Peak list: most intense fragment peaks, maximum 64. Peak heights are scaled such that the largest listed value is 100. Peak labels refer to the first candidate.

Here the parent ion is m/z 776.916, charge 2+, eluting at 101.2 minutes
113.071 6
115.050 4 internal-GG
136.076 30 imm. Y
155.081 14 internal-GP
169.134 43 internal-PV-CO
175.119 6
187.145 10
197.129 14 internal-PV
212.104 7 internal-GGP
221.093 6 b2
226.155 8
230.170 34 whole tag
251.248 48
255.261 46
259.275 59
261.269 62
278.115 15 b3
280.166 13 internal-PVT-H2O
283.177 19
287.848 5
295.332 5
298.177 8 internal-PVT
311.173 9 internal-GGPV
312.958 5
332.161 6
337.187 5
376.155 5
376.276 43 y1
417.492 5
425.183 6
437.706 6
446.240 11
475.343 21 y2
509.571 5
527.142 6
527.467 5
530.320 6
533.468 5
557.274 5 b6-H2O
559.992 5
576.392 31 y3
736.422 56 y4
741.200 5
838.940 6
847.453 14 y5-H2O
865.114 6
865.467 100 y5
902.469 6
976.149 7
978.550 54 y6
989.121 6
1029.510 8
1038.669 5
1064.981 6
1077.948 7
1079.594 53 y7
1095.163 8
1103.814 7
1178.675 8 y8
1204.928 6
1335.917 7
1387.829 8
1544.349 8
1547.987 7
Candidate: YGGPVTIEC(cam)TVK(tmt) (confident)
Formula: C66[13C]4H114N15[15N]O21S | Share of listed intensity explained: 56% | Bonds covered: 10 of 11 | Protein: Collagen, type VI, alpha (MGAL_10B022863, A0A8B6H779) | Taxon: Mytilus galloprovincialis | Precursor neutral mass: 1551.817 Da

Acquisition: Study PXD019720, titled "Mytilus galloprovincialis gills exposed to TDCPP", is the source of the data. Species sampled: Mytilus galloprovincialis. Experimental condition: run type: fraction series; material: gills; mixed conditions: control, solvent control (acetone) and TDCPP 10 µg/L at 7 and 28 days; extract: high pH reversed-phase peptide fraction; fraction: fraction 2. Peptides were produced with trypsin as the protease. Tandem mass spectra were obtained on LTQ Orbitrap Elite.